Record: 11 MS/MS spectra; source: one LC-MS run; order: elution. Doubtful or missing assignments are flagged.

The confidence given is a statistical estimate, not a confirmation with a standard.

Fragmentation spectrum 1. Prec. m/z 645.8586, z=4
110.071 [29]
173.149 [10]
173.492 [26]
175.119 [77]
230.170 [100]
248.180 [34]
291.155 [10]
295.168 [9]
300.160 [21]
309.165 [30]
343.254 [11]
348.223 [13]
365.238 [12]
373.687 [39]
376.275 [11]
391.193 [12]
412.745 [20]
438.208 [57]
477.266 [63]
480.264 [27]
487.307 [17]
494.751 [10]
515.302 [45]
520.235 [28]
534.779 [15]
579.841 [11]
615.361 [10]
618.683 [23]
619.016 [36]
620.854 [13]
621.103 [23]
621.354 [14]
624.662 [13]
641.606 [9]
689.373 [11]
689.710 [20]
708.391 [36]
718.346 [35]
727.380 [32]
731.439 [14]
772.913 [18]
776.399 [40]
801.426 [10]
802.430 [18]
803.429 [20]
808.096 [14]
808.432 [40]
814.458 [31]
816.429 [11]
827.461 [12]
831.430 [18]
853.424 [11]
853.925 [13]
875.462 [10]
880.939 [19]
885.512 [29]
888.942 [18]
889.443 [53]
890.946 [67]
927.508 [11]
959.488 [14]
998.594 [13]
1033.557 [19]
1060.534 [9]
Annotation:
y1: 175.119
y3++: 348.223
y4++: 412.745
y5++: 477.266
y6++: 534.779
y9++: 827.461
y11+++: 618.683
y13++: 1033.557
y13+++: 689.373
b2: 515.302
b4: 727.380
a2: 487.307
p-NH3++++: 641.606
tag ion: 230.170
y11+++ isotope: 619.016
y13+++ isotope: 689.710
Candidate sequences: {"[TMT6plex]-GK[Succinyl]PDTVVK[TMT6plex]EDEEYK[TMT6plex]R": "90%"}
Formula: C105[13C]12H189N24[15N]3O37; Mass error: +0.1 ppm; Explained intensity: 33%; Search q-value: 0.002; Protein's organism: Sus scrofa; Observed mass: 2579.405 Da

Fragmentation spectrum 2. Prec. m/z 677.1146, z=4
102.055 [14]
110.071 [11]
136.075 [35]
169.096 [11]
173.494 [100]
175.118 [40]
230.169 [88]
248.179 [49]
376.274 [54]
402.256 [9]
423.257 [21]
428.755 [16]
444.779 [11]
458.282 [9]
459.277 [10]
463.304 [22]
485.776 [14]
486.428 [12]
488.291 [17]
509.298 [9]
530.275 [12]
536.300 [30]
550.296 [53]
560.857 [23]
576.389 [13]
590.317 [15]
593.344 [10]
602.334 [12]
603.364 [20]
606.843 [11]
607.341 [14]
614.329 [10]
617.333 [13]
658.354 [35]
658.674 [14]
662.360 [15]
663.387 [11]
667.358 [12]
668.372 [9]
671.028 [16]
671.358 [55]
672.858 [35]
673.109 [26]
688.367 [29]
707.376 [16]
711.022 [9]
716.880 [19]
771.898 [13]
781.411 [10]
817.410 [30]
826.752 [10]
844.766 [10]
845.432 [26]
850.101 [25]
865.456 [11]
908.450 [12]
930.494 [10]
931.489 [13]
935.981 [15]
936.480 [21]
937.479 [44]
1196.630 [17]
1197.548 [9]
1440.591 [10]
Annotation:
y1: 376.274
y2: 463.304
y3: 576.389
y5: 865.456
y6++: 530.275
y9++: 672.858
b3++: 423.257
b5++: 509.298
b7++: 602.334
b10++: 716.880
b13+++: 614.329
y10-H2O++: 707.376
y12-NH3++: 771.898
imm(E): 102.055
imm(H): 110.071
tag ion: 230.169
Candidate sequences: {"[TMT6plex]-K[TMT6plex]EEATEGASATLH[Carbamidomethyl]C[Carbamidomethyl]ELSK[TMT6plex]": "75%"}
Observed mass: 2704.429 Da

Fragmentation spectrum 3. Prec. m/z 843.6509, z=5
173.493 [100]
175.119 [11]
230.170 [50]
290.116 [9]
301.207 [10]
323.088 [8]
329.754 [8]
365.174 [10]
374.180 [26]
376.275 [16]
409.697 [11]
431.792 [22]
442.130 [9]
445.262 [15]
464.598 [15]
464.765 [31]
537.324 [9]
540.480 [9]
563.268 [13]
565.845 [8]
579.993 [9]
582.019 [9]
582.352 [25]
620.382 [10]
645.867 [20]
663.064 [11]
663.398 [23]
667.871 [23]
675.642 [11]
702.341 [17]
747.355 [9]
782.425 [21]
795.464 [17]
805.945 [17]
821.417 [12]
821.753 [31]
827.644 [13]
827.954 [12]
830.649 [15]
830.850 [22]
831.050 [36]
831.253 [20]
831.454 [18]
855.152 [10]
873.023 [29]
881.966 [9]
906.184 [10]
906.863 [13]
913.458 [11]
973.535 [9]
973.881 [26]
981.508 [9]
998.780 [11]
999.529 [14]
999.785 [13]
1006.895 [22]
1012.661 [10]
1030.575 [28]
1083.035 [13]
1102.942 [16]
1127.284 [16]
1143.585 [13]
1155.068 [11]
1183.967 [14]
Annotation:
y1: 376.275
y3++: 431.792
y7++: 645.867
y9++: 873.023
y9+++: 582.352
y11+++: 663.064
y15+++: 906.184
y17+++: 973.535
y21+++: 1102.942
y24+++: 1183.967
b1: 301.207
b3: 563.268
b5-H2O: 747.355
p-CH4SO^5: 830.649
tag ion: 230.170
y11+++ isotope: 663.398
p-CH4SO^5 isotope: 830.850
p-CH4SO^5 2nd isotope: 831.050
p-CH4SO^5 3rd isotope: 831.253
Candidate sequences: {"[TMT6plex]-AM[Oxidation]DTTAASMAVSDEK[TMT6plex]QDEIPK[TMT6plex]PSEDK[TMT6plex]EK[TMT6plex] selected as M+1": "85%"}
Formula: C165[13C]20H307N38[15N]5O62S2; Explained intensity: 34%; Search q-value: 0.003; Observed mass: 4213.218 Da (M+1 peak)

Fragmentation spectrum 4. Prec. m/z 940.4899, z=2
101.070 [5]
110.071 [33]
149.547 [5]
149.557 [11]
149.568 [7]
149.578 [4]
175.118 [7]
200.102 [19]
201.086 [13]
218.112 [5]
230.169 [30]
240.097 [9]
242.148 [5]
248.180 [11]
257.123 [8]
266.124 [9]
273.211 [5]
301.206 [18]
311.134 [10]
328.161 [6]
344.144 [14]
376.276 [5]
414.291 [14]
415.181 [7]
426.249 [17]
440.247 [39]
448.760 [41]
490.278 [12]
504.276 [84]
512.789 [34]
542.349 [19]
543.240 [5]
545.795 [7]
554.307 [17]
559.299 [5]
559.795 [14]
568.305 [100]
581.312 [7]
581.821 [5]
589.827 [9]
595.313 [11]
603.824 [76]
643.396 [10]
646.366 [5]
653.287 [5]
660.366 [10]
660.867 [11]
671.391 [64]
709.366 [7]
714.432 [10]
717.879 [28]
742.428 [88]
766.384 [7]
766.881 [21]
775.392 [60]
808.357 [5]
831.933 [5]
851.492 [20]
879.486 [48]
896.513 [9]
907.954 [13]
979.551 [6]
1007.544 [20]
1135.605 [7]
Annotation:
y2: 218.112
b1: 301.206
b2: 414.291
b3: 542.349
b4: 671.391
b5: 742.428
b6: 879.486
b7: 1007.544
b7++: 504.276
b8: 1135.605
b8++: 568.305
b9++: 603.824
b10++: 660.366
b11++: 717.879
b12++: 775.392
b13++: 831.933
y2-H2O: 200.102
y2-NH3: 201.086
y5-H2O: 543.240
b8-H2O++: 559.299
b8-NH3++: 559.795
b9-NH3++: 595.313
b11-NH3++: 709.366
b12-H2O++: 766.384
b12-NH3++: 766.881
a1: 273.211
a4: 643.396
a5: 714.432
a6: 851.492
a7: 979.551
internal LQ: 242.148
internal QQ: 257.123
internal HQ: 266.124
internal QQA: 328.161
internal LDD: 344.144
internal ALDD: 415.181
imm(Q): 101.070
imm(H): 110.071
tag ion: 230.169
b10++ isotope: 660.867
Candidate sequences: {"[TMT6plex]-ALQEAHQQALDDLQA": "99%"}
Formula: C77[13C]4H131N22[15N]O28; Mass error: +0.7 ppm; Explained intensity: 76%; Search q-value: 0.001; Observed mass: 1878.965 Da

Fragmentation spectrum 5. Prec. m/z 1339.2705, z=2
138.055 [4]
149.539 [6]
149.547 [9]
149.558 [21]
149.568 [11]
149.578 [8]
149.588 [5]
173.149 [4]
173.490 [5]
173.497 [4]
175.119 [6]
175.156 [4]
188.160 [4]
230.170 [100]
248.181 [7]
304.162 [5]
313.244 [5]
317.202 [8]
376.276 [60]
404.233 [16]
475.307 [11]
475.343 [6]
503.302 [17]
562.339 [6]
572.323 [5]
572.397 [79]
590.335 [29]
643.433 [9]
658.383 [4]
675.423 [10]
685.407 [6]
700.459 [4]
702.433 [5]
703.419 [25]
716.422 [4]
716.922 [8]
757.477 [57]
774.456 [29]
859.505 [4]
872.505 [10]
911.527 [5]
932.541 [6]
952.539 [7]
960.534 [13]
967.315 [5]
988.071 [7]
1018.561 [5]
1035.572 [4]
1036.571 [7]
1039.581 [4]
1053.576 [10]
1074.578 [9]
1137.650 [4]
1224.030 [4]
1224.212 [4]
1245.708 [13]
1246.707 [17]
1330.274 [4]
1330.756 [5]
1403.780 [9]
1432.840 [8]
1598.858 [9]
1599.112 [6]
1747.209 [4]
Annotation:
y1: 376.276
y2: 475.343
y3: 572.397
y4: 643.433
y5: 700.459
y6: 757.477
y7: 872.505
y8: 1035.572
y10: 1245.708
b1: 317.202
b2: 404.233
b3: 503.302
b4: 590.335
b5: 703.419
b6: 774.456
b7: 960.534
b8: 1074.578
b9++: 716.422
b4-H2O: 572.323
b5-H2O: 685.407
a3: 475.307
a4: 562.339
a5: 675.423
a7: 932.541
internal WNK[TMT6plex]: 658.383
tag ion: 230.170
b9++ isotope: 716.922
y8 isotope: 1036.571
y10 isotope: 1246.707
Candidate sequences: {"[TMT6plex]-SSVSLAWNK[TMT6plex]PIYDGGAPVK[TMT6plex] selected as M+1": "99%"}
Formula: C115[13C]12H201N26[15N]3O33; Explained intensity: 72%; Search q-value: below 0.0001; Observed mass: 2676.526 Da (M+1 peak)

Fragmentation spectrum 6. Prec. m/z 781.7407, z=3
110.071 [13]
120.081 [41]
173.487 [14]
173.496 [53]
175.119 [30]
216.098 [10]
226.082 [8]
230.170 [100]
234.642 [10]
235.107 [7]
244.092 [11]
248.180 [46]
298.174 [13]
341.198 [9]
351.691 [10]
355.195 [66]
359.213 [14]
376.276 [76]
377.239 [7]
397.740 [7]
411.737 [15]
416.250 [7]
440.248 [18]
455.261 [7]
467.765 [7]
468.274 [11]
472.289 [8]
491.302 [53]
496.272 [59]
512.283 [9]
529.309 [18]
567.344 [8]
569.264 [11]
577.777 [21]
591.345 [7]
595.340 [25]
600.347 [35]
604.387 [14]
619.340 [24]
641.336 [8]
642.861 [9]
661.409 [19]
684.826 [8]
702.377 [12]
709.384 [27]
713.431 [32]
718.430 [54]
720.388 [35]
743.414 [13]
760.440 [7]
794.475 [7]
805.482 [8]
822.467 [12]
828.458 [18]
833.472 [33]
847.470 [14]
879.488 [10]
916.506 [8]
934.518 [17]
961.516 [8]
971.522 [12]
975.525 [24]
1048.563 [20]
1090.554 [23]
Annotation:
y1: 376.276
y2: 491.302
y3: 604.387
y4: 661.409
y5: 718.430
y6: 847.470
y7: 961.516
y8: 1090.554
b1: 377.239
b3: 619.340
b4: 720.388
b5: 833.472
b6: 934.518
b7: 1048.563
b4-H2O: 702.377
b6-H2O: 916.506
a3: 591.345
a5: 805.482
internal EGG-H2O: 226.082
internal EGG: 244.092
imm(F): 120.081
tag ion: 230.170
Candidate sequences: {"[TMT6plex]-FNQTLTNFGENEGGIDK[TMT6plex] selected as M+1": "99%"}
Formula: C97[13C]8H162N24[15N]2O34; Explained intensity: 44%; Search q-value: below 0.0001; Observed mass: 2342.200 Da (M+1 peak)

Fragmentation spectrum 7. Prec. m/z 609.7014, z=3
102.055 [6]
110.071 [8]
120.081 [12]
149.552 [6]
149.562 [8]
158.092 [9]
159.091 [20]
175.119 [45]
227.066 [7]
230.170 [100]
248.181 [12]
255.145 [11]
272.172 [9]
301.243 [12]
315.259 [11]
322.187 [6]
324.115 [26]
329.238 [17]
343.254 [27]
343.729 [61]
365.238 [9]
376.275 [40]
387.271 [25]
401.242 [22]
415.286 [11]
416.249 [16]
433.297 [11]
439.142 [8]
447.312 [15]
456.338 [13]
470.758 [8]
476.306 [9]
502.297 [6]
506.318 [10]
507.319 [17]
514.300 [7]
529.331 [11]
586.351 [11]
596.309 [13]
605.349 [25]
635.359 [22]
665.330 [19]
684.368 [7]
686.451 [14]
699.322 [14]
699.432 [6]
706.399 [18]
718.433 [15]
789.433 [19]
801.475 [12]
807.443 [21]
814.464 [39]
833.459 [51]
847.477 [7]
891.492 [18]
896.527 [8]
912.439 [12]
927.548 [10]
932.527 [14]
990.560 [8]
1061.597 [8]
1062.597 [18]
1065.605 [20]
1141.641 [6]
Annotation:
y1: 175.119
y2: 272.172
y4: 686.451
y4++: 343.729
y5: 801.475
y5++: 401.242
y7++: 507.319
b1: 416.249
b2: 529.331
b3: 586.351
b4: 699.432
b5: 814.464
b6: 927.548
b8: 1141.641
y1-NH3: 158.092
y2-NH3: 255.145
imm(W): 159.091
tag ion: 230.170
Candidate sequences: {"[TMT6plex]-WIGLDLVN[Deamidated]GK[TMT6plex]PR": "99%"}
Formula: C79[13C]8H141N19[15N]2O21; Mass error: +0.2 ppm; Explained intensity: 38%; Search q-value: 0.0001; Observed mass: 1826.082 Da

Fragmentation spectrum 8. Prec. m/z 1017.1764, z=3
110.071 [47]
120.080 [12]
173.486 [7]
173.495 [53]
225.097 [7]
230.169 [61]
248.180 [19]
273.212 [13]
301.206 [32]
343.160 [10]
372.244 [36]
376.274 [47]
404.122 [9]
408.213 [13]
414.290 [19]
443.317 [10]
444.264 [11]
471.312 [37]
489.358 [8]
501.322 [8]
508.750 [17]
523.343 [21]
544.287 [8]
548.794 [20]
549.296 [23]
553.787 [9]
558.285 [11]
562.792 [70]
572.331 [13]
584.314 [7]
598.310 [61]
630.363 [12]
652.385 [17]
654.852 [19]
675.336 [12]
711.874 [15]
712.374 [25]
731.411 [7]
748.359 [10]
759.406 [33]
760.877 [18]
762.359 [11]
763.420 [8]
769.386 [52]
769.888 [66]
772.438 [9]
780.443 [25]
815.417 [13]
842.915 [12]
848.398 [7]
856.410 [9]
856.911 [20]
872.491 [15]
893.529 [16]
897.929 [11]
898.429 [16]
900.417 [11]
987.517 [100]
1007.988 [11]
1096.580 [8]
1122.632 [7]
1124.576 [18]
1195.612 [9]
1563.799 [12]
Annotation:
y1: 376.274
y2: 523.343
y3: 652.385
y4: 780.443
y5: 893.529
y7: 1122.632
b3: 572.331
b12++: 762.359
b14++: 900.417
y4-NH3: 763.420
imm(F): 120.080
tag ion: 230.169
Candidate sequences: {"[TMT6plex]-RADGANSNVFS[Formyl]M[Oxidation]FEQTQIQEFK[TMT6plex]": "15%", "[TMT6plex]-RADGANS[Formyl]NVFSM[Oxidation]FEQTQIQEFK[TMT6plex]": "15%"}
Observed mass: 3048.507 Da

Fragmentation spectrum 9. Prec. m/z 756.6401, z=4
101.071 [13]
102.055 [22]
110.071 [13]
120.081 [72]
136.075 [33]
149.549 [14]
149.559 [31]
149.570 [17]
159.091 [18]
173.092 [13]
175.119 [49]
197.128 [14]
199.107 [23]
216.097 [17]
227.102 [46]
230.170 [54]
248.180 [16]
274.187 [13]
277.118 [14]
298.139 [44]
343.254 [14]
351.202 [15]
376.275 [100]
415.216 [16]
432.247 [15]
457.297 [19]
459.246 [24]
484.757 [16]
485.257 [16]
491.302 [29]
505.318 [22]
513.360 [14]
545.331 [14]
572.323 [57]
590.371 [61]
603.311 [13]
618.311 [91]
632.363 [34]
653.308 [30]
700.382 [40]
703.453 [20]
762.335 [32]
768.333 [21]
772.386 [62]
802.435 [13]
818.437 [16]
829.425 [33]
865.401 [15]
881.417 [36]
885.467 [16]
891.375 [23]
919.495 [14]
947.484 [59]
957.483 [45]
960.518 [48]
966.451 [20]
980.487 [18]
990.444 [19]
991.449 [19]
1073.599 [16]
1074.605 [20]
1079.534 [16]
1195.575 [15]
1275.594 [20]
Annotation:
y1: 376.275
y2: 491.302
y3: 590.371
y4: 703.453
b2: 432.247
b3: 545.331
b4: 632.363
b5: 818.437
b6: 947.484
a6: 919.495
imm(E): 102.055
imm(Y): 136.075
imm(W): 159.091
tag ion: 230.170
Candidate sequences: {"[TMT6plex]-AMLSWEPPLEDGGSEITNYIVDK[TMT6plex] selected as M+1": "55%", "[TMT6plex]-AMLSWEPPLEDGGSEITN[Deamidated]YIVDK[TMT6plex]": "30%"}
Observed mass: 3022.531 Da (M+1 peak)

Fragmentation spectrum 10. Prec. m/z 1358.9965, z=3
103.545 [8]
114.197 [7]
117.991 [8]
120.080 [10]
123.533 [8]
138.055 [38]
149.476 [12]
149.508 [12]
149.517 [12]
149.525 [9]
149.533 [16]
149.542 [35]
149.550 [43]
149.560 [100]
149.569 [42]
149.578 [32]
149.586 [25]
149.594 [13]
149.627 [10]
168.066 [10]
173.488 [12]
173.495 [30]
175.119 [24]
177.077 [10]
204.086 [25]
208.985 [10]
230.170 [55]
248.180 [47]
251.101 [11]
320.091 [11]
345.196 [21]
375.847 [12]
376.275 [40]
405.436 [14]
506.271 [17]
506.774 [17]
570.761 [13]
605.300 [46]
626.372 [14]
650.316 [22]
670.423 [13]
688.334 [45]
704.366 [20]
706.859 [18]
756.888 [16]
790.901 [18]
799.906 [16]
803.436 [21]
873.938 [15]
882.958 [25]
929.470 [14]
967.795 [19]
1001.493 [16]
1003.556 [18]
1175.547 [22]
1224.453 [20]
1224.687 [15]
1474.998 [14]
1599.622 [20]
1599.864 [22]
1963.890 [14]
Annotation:
y1: 175.119
y7: 605.300
y8: 704.366
y9: 803.436
y11: 1003.556
b4: 670.423
b7++: 506.271
b10++: 650.316
b11++: 706.859
b13++: 799.906
b19++: 1175.547
b13-H2O++: 790.901
b16-NH3++: 1001.493
imm(F): 120.080
tag ion: 230.170
b7++ isotope: 506.774
Candidate sequences: {"[TMT6plex]-RLGNPEDC[Carbamidomethyl]AGIVSFLC[Carbamidomethyl]SEDASYITGETVVVGGGTASR selected as M+1": "90%"}
Formula: C169[13C]4H278N47[15N]O61S2; Explained intensity: 27%; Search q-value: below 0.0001; Observed mass: 4073.968 Da (M+1 peak)

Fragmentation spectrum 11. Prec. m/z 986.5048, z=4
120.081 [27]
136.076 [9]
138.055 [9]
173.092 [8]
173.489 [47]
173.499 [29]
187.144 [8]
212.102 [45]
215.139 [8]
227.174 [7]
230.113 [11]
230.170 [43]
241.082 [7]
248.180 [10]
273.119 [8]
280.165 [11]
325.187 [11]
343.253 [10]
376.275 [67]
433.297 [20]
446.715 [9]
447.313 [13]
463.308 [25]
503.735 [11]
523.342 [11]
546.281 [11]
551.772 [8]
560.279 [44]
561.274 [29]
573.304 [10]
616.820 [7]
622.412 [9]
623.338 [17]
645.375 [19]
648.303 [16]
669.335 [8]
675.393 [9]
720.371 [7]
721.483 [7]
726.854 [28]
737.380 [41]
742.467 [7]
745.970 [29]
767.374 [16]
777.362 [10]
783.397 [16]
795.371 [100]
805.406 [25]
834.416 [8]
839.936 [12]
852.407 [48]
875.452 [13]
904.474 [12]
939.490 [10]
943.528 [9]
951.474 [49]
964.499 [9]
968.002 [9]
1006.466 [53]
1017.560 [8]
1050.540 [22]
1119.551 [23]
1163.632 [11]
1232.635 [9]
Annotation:
y1: 376.275
y2: 463.308
y3: 623.338
y4: 737.380
y5: 852.407
y6: 951.474
y7: 1050.540
y8: 1163.632
b3: 561.274
b4: 648.303
b5: 795.371
b7: 1006.466
b8: 1119.551
b9: 1232.635
b5-H2O: 777.362
a5: 767.374
internal TA: 173.092
internal TL-CO: 187.144
internal PN: 212.102
internal TL: 215.139
internal IL: 227.174
internal QT: 230.113
internal SGQ: 273.119
internal PNI: 325.187
imm(F): 120.081
tag ion: 230.170
Candidate sequences: {"[TMT6plex]-ESDSFPNILAESGQETAQTQISTLLVVDNC[Carbamidomethyl]SK[TMT6plex] selected as M+3": "90%"}
Formula: C162[13C]8H277N41[15N]2O61S; Explained intensity: 57%; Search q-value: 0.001; Observed mass: 3941.990 Da (M+3 peak)

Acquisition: The sample was sourced from Sus scrofa domesticus. Sample details: strain: Large White; material: myocardial tissue. The enzyme used for digestion was trypsin. Data were collected with HCD fragmentation on Orbitrap Fusion.